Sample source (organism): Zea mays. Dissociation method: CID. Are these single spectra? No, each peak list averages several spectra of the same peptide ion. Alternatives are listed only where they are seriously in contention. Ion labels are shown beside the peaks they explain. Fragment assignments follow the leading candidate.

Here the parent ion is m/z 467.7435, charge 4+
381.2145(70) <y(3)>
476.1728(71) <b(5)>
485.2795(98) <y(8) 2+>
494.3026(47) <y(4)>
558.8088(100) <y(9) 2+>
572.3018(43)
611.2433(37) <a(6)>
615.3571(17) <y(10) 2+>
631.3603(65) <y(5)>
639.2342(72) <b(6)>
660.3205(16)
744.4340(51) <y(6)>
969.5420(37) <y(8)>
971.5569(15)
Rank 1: AEGAM(+15.99)YLFPQIHLPHK
Estimated probability: 99%
Competing matches: none
PTMs: oxidation on M5; Calculated mass: 1866.9451 Da; Stretches of unproven order: A1-M5, P9-Q10, P14-K16